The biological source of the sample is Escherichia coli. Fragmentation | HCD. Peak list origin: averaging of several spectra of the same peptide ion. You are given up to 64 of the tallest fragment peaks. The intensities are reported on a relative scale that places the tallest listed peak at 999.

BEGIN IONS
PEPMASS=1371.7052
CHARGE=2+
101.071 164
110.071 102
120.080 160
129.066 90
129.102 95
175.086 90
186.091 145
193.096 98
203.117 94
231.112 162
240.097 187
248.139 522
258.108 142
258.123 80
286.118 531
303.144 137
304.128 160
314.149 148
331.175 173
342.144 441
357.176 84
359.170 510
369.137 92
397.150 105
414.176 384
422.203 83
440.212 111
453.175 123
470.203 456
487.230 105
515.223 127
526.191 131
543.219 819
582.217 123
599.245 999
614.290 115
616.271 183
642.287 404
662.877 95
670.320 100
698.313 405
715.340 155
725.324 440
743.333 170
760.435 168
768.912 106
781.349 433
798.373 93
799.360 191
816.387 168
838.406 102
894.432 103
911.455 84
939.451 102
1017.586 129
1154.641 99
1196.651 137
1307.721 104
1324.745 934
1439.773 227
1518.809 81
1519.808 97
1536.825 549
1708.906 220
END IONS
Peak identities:
| m/z | ion |
|---|---|
| 760.435 | y7 |
| 1017.586 | y9 +TR |
| 1154.641 | y10 +H |
| 1324.745 | y12 +GL |
| 662.877 | y12 2+ |
| 129.102 | y1-H2O |
| 1307.721 | y12-NH3 |
| 1518.809 | y14-NH3 |
| 231.112 | b2-CH4SO |
| 359.170 | b3-CH4SO |
| 487.230 | b4-CH4SO |
| 616.271 | b5-CH4SO |
| 715.340 | b6-CH4SO |
| 816.387 | b7-CH4SO |
| 101.071 | imm(Q) |
| 110.071 | imm(H) |
| 120.080 | imm(F) |
| 1519.808 | y14-NH3 M+1 |
Possible sequences: {"M(ox)FQQEVTIT(ac)APNGLHTRPAAQFVK": "low", "FNPEQVTVSNDNGKLDIRLSGPWR": "very low"}
The fragments do not clearly separate these candidates.